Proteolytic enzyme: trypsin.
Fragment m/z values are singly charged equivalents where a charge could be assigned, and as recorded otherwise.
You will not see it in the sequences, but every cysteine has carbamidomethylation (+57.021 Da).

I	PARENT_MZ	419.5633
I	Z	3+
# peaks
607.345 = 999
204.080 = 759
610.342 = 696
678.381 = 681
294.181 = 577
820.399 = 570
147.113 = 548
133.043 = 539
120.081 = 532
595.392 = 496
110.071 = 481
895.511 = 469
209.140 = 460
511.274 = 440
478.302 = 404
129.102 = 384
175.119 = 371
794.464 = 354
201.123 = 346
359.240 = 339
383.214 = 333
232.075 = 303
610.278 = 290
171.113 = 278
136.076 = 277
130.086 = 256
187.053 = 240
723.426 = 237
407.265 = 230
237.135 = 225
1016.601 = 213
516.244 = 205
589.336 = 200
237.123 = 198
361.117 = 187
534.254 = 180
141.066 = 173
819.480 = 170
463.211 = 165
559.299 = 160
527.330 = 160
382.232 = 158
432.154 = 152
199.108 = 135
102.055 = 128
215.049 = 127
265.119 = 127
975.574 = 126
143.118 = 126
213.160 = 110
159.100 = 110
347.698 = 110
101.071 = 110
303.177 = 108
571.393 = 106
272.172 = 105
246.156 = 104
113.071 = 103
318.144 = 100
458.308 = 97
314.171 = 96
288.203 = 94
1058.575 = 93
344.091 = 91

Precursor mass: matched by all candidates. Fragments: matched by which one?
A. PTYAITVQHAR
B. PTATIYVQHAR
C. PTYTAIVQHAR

C (PTYTAIVQHAR). Matched b and y ions per candidate: 8 for A, 7 for B and 11 for C.

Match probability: 0.99
Fragment ions: 610.342: y5, 110.071: immonium H, 895.511: y8, 511.274: y4, 175.119: y1, 794.464: y7, 383.214: y3, 171.113: a2, 136.076: immonium Y, 723.426: y6, 516.244: b5-H2O, 534.254: b5, 199.108: b2, 101.071: immonium Q, 246.156: y2, 1058.575: y9